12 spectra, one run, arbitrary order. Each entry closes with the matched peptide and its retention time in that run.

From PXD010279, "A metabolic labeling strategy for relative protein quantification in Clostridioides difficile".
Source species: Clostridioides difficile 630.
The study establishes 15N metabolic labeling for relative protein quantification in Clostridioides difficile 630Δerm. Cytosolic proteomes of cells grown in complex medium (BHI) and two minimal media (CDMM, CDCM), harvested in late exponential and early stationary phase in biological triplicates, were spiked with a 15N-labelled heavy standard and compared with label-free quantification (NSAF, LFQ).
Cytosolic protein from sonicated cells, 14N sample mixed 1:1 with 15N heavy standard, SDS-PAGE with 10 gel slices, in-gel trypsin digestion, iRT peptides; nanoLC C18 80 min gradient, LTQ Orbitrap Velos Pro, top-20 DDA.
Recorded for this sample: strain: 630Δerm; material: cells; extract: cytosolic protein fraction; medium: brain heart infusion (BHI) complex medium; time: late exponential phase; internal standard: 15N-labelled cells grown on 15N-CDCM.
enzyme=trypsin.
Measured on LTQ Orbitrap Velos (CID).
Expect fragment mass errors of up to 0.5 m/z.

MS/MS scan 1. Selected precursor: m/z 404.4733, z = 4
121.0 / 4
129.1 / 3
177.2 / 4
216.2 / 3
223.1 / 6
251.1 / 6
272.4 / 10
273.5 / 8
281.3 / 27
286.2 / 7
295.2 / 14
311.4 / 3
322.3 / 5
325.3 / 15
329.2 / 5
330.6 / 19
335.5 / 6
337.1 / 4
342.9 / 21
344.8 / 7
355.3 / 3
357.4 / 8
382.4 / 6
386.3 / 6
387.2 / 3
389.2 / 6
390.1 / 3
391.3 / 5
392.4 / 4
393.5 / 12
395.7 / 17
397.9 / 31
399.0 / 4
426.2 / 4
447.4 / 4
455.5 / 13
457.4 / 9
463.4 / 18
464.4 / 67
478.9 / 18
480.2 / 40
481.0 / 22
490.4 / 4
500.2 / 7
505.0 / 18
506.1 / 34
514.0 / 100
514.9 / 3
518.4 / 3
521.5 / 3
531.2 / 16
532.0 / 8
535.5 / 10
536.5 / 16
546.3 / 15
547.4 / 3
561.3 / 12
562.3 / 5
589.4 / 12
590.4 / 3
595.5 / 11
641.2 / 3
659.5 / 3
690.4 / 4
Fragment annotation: 514.0 y(9) 2+ | 464.4 y(8) 2+ | 506.1 y(13) 3+ | 342.9 y(9) 3+ | 505.0 y(9)-H2O 2+ | 463.4 y(12) 3+ | 478.9 b(8) 2+ | 325.3 b(3) | 546.3 y(5) | 295.2 b(5) 2+ | 455.5 y(8)-H2O 2+ or b(12)-H2O 3+ | 589.4 b(5) | 561.3 a(5) | 595.5 y(10) 2+ | 535.5 b(9) 2+ | 426.2 b(4) | 547.4 y(5) isotope | 659.5 y(6) | 590.4 b(5) isotope
Rank 1: VKPTYVMHLPNTSK - 99%
Elution time: 75.0 minutes

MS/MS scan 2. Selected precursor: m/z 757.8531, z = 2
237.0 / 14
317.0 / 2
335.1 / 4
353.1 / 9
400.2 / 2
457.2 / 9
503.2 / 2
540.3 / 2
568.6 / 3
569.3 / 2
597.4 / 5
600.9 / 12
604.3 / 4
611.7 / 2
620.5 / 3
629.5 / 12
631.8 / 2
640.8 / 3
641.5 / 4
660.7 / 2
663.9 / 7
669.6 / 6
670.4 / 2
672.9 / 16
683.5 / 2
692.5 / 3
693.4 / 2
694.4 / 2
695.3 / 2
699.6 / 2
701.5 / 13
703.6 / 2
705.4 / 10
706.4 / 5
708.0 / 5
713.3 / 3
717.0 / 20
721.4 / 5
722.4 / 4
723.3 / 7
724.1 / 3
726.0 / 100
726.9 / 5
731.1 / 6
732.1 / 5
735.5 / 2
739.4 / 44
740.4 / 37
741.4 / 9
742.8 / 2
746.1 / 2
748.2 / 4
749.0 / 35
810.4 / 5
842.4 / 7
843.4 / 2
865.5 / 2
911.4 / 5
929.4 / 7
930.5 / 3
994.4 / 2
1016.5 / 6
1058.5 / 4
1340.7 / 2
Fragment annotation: 749.0 precursor-H2O 2+ | 672.9 y(13) 2+ | 701.5 y(14) 2+ | 600.9 y(11) 2+ | 629.5 y(12) 2+ | 705.4 y(6) | 457.2 y(4) | 929.4 y(8) | 842.4 y(7) | 1016.5 y(9) | 810.4 b(9) | 706.4 y(6) isotope | 604.3 y(5) | 1058.5 b(11) | 930.5 y(8) isotope | 1340.7 b(14) | 843.4 y(7) isotope | 400.2 y(3)
Rank 1: IGSGPSSSHTM[+15.9949]GPQR - 99%
Elution time: 13.8 minutes

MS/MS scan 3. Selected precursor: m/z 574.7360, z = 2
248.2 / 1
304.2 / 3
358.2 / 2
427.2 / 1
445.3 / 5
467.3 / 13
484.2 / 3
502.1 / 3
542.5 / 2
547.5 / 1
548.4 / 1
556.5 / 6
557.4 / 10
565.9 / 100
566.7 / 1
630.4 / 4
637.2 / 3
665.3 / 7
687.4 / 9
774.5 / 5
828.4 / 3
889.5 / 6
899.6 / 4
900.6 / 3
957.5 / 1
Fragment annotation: 565.9 precursor-H2O 2+ | 467.3 y(3) | 687.4 y(5) | 665.3 b(6)-NH3 | 889.5 y(7) | 774.5 y(6) | 630.4 y(4) | 304.2 y(2) | 828.4 b(7)-NH3 | 358.2 b(3)-NH3
Rank 1: QMDSGYYER - 99%
Elution time: 28.6 minutes

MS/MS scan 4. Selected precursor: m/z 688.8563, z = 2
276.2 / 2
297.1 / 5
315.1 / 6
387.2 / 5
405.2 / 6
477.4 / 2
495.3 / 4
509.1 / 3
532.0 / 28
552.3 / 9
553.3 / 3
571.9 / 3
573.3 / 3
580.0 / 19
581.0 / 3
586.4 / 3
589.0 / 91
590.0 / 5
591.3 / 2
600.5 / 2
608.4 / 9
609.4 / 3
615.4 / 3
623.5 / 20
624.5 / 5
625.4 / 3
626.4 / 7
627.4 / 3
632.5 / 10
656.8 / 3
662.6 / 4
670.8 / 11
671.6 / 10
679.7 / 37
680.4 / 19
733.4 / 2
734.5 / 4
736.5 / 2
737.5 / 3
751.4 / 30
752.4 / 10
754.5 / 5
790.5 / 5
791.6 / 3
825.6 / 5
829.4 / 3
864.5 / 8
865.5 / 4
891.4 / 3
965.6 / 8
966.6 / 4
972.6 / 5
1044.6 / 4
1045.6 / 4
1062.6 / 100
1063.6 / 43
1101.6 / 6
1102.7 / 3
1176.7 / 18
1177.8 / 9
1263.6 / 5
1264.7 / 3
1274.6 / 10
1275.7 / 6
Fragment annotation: 1062.6 y(9) | 589.0 y(10) 2+ | 1063.6 y(9) isotope | 679.7 precursor-H2O 2+ | 751.4 y(6) | 532.0 y(9) 2+ | 623.5 y(5) or y(11)-H2O 2+ | 580.0 y(10)-H2O 2+ | 1176.7 y(10) | 632.5 y(11) 2+ | 752.4 y(6) isotope | 552.3 y(4) | 1177.8 y(10) isotope | 608.4 b(6)-H2O | 965.6 y(8) | 864.5 y(7) | 626.4 b(6) | 315.1 b(3) | 405.2 y(3) | 1101.6 b(10) | 297.1 b(3)-H2O | 1263.6 y(11) | 825.6 b(8) | 387.2 y(3)-H2O | 754.5 b(7) | 972.6 b(9) | 865.5 y(7) isotope | 966.6 y(8) isotope | 734.5 y(6)-NH3 | 495.3 b(5)-H2O | 1045.6 y(9)-NH3 | 1044.6 y(9)-H2O | 627.4 b(6) isotope | 737.5 b(7)-NH3 | 553.3 y(4) isotope | 1264.7 y(11) isotope | 1102.7 b(10) isotope | 733.4 y(6)-H2O | 736.5 b(7)-H2O | 276.2 y(2)
Rank 1: ISNPTIQAFEEK - 99%
Elution time: 46.8 minutes

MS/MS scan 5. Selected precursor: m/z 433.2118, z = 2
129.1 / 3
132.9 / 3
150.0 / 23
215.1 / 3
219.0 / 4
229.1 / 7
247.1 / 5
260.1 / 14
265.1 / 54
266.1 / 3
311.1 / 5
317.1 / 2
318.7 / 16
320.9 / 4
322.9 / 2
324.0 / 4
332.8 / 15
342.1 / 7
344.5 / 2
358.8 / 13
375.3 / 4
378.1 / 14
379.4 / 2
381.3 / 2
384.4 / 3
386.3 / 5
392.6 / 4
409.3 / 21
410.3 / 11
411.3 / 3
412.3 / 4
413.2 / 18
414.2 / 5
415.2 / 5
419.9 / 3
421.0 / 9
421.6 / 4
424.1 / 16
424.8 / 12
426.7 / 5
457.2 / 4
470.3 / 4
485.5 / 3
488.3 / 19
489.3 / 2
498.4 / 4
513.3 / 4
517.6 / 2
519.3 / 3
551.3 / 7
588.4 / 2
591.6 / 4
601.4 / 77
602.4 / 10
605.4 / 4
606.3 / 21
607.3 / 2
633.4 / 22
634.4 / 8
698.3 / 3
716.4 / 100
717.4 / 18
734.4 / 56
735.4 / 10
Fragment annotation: 716.4 b(6) | 601.4 b(5) | 734.4 y(6) | 265.1 y(2) | 150.0 y(1) | 606.3 y(5) | 488.3 b(4) | 424.1 precursor-H2O 2+ | 378.1 y(3) | 260.1 b(2) | 358.8 b(6) 2+ or y(6)-H2O 2+ | 735.4 y(6) isotope | 602.4 b(5) isotope | 247.1 y(2)-H2O | 375.3 b(3) | 470.3 b(4)-H2O | 698.3 b(6)-H2O | 607.3 y(5) isotope | 489.3 b(4) isotope
Rank 1: MKDLLDM - 99%
Elution time: 57.1 minutes

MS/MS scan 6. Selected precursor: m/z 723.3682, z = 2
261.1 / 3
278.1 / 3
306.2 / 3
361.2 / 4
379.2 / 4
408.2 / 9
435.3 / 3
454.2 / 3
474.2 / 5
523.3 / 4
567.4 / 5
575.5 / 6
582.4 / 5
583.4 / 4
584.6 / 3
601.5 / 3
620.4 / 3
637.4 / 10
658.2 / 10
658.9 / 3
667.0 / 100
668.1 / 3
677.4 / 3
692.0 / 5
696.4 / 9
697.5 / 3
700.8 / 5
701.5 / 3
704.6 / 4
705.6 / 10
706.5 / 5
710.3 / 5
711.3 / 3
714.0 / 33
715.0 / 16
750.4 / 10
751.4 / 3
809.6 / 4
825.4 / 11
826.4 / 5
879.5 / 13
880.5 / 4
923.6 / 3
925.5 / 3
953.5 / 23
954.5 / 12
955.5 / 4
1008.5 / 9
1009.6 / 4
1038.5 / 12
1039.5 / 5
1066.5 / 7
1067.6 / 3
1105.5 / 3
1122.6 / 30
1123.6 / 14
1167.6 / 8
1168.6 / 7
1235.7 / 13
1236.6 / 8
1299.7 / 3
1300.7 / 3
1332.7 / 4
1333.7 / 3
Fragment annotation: 667.0 y(11) 2+ | 714.0 precursor-H2O 2+ | 1122.6 y(9) | 1123.6 y(9) isotope | 879.5 y(7) | 1235.7 y(10) | 1038.5 b(9) | 637.4 y(5) | 750.4 y(6) | 1008.5 y(8) | 696.4 b(6) | 408.2 y(3) | 1167.6 b(10)-H2O | 1236.6 y(10) isotope | 567.4 b(5) | 1039.5 b(9) isotope | 1332.7 y(11) | 1009.6 y(8) isotope | 880.5 y(7) isotope | 523.3 y(4) | 809.6 b(7) | 306.2 b(3)-H2O | 1299.7 b(11) | 261.1 y(2) | 751.4 y(6) isotope | 1105.5 y(9)-NH3 | 620.4 y(5)-NH3 | 697.5 b(6) isotope | 1333.7 y(11) isotope | 923.6 b(8)
Rank 1: IPINEEINDFNK - 99%
Elution time: 50.6 minutes

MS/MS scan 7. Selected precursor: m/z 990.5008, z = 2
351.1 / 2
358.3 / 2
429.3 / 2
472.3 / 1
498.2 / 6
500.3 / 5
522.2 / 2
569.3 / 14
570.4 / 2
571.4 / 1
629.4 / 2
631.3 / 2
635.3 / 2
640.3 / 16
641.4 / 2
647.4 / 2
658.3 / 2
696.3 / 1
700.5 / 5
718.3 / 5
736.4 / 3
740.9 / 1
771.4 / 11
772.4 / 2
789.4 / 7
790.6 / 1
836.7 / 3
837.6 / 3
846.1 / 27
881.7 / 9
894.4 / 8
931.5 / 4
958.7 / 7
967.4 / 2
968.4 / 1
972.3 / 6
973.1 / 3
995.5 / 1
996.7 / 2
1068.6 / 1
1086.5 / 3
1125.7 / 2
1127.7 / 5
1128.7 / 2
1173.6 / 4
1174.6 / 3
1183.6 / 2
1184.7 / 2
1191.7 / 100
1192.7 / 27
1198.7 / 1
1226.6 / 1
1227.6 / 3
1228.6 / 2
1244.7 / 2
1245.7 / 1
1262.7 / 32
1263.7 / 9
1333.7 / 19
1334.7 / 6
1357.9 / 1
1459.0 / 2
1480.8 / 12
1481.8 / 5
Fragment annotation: 1191.7 y(12) | 1262.7 y(13) | 1192.7 y(12) isotope | 846.1 y(17) 2+ | 1333.7 y(14) | 1480.8 y(15) | 771.4 b(8)-H2O | 1263.7 y(13) isotope | 881.7 y(18) 2+ | 894.4 y(9) | 789.4 b(8) | 1334.7 y(14) isotope | 498.2 y(10) 2+ | 500.3 b(5) | 1481.8 y(15) isotope | 700.5 b(7)-H2O | 1173.6 y(12)-H2O | 1086.5 b(11) | 736.4 y(7) | 522.2 y(5) | 629.4 b(6)-H2O | 1459.0 b(15) | 1226.6 b(13)-H2O | 790.6 b(8) isotope | 1068.6 b(11)-H2O
Rank 1: MSAPIFAAPVTGTTLNM[+15.9949]GGK - 99%
Elution time: 57.9 minutes

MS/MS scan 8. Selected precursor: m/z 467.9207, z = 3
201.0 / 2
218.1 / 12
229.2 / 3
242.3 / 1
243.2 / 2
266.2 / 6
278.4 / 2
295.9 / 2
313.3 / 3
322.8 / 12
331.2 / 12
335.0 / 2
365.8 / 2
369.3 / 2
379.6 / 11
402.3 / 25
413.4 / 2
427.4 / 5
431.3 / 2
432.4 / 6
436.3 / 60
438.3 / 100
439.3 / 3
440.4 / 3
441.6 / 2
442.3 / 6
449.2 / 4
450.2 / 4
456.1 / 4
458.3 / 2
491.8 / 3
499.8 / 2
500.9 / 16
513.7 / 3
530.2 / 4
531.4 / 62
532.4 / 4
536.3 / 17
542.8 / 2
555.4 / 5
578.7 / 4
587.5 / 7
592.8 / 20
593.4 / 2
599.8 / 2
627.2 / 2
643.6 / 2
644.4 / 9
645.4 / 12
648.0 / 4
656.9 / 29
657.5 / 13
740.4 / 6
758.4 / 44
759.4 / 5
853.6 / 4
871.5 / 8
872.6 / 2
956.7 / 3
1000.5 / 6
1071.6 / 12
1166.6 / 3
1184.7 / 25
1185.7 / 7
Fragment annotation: 531.4 y(5) | 436.3 b(8) 2+ | 758.4 b(7) | 656.9 b(12) 2+ | 1184.7 b(11) | 402.3 y(4) | 592.8 b(11) 2+ | 536.3 b(10) 2+ | 500.9 b(9) 2+ | 322.8 y(6) 2+ | 1071.6 b(10) | 331.2 y(3) | 218.1 y(2) | 379.6 b(7) 2+ or y(7) 2+ | 644.4 y(6) | 871.5 b(8) | 1185.7 b(11) isotope | 587.5 y(11) 2+ | 1000.5 b(9) | 759.4 b(7) isotope | 427.4 b(8)-H2O 2+ | 532.4 y(5) isotope | 648.0 b(12)-H2O 2+ | 530.2 b(5) | 229.2 b(2) | 491.8 b(9)-H2O 2+ | 1166.6 b(11)-H2O | 313.3 y(3)-H2O
Rank 1: LDSVDDLLEAIKA - 99%
Elution time: 76.9 minutes

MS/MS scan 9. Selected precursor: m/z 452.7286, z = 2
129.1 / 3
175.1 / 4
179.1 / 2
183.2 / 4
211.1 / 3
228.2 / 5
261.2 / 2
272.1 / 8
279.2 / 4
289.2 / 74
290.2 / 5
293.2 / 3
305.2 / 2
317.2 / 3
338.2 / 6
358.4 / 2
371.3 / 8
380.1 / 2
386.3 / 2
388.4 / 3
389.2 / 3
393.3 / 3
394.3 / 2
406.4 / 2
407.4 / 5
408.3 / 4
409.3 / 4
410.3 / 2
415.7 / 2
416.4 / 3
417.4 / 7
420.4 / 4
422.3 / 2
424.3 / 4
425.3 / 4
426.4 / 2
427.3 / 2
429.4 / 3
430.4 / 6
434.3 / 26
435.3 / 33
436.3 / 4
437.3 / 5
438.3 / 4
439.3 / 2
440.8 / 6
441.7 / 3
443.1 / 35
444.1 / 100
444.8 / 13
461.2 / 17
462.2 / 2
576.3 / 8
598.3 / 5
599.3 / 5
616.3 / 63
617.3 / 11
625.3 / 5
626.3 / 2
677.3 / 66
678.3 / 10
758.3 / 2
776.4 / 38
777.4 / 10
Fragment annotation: 444.1 precursor-H2O 2+ | 289.2 y(2) | 677.3 y(6) | 616.3 b(6) | 776.4 y(7) | 461.2 y(4) | 617.3 b(6) isotope | 678.3 y(6) isotope | 777.4 y(7) isotope | 576.3 y(5) | 272.1 y(2)-NH3 | 598.3 b(6)-H2O | 228.2 b(2) | 175.1 y(1) | 211.1 b(2)-NH3 | 386.3 y(3)-H2O | 758.3 y(7)-H2O | 462.2 y(4) isotope
Rank 1: KVTDGDNR - 99%
Elution time: 9.6 minutes

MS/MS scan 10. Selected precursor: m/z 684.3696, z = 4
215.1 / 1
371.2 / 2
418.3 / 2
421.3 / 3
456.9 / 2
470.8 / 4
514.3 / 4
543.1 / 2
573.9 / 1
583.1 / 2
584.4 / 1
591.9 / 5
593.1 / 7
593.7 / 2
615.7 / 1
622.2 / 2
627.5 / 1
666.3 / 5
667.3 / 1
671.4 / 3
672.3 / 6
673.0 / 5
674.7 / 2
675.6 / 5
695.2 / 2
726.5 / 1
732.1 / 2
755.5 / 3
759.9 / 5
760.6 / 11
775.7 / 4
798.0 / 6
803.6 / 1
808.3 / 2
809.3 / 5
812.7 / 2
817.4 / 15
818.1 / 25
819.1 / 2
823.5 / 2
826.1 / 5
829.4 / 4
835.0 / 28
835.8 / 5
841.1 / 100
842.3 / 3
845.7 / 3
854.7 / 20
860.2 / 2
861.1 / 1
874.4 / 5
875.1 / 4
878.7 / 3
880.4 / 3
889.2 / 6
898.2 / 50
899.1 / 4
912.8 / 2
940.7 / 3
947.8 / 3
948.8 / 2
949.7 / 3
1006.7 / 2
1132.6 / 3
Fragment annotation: 841.1 y(24) 3+ | 898.2 y(17) 2+ | 835.0 y(24)-H2O 3+ | 854.7 y(16) 2+ | 470.8 b(9) 2+ | 514.3 b(10) 2+ | 775.7 y(14) 2+ | 421.3 b(8) 2+ | 940.7 b(9)
Rank 1: TLEKPGTNVSGTSDFVSVDKGLELLK - 99%
Elution time: 76.7 minutes

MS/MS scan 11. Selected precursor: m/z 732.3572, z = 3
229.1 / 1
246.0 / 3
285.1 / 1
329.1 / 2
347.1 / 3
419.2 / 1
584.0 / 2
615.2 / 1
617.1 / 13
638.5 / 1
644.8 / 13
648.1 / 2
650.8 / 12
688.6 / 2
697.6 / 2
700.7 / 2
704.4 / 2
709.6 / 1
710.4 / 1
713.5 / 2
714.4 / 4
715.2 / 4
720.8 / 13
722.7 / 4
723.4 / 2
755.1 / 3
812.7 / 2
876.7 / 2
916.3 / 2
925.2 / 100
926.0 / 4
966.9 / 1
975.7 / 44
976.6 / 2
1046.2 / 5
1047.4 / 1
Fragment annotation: 925.2 y(16) 2+ or b(16) 2+ | 975.7 y(17) 2+ | 644.8 y(17)-H2O 3+ | 617.1 y(16) 3+ | 650.8 y(17) 3+ | 755.1 y(13) 2+ | 246.0 b(2)
Rank 1: NMTPQDTLQRPNTMYGVTK - 99%
Elution time: 44.3 minutes

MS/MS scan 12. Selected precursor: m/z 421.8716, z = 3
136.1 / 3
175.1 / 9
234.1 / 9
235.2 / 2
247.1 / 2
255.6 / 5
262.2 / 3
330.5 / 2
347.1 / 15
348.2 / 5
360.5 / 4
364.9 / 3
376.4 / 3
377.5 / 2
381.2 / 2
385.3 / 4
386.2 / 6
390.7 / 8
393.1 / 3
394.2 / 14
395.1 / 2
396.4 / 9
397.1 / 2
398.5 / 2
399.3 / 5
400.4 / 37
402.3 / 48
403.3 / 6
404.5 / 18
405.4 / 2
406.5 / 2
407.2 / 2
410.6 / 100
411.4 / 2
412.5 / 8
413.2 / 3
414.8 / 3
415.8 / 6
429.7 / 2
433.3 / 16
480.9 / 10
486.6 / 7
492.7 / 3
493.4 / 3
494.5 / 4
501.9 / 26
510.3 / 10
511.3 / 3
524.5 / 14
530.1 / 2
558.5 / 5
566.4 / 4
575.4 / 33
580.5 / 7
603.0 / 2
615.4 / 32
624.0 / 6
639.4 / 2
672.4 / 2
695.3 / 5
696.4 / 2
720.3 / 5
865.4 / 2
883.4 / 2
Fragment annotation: 575.4 y(9) 2+ | 501.9 y(8) 2+ | 433.3 y(7) 2+ | 347.1 y(3) | 510.3 y(4) | 234.1 y(2) | 399.3 b(3) | 136.1 Imm-Y | 511.3 y(4) isotope | 262.2 b(2) | 865.4 y(7) | 381.2 b(3)-H2O | 639.4 y(5)
Rank 1: NFHPEEYISK - 99%
Elution time: 49.0 minutes